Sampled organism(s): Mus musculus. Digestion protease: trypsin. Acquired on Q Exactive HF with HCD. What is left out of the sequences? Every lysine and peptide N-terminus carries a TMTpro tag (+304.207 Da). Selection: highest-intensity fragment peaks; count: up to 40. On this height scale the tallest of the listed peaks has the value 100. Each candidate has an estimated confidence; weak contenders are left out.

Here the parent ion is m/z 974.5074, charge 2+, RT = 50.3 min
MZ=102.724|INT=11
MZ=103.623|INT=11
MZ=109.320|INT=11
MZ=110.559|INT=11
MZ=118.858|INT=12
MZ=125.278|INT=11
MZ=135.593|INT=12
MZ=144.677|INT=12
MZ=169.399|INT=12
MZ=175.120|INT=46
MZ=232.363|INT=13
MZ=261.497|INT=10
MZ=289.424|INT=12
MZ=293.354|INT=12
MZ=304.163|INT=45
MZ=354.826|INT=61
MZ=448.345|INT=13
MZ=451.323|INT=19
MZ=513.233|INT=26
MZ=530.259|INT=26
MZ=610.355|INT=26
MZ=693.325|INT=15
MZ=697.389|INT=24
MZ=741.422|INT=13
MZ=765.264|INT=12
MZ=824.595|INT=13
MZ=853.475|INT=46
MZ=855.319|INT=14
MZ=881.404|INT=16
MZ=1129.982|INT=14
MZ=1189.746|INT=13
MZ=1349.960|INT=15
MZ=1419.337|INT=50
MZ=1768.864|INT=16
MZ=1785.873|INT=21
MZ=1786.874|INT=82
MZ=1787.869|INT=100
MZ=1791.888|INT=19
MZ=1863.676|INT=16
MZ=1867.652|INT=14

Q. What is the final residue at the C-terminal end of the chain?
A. Arginine, i.e. R.

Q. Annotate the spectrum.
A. y1 +R 175.120, y2 +E 304.163, y4 +PE 530.259, y5 +Y 693.325, y7 +TS 881.404, b3 +SAF 610.355, b4 +S 697.389, b6 +VG 853.475, y4-NH3 513.233

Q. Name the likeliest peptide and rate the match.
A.
  SAFSVGITTSYPEER, probability 99%

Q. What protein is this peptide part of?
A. Complement C1q tumor necrosis factor-related protein 7 (C1qtnf7, Q8BVD7), residues 148 to 162 (not unique: other genes encoding it, 1).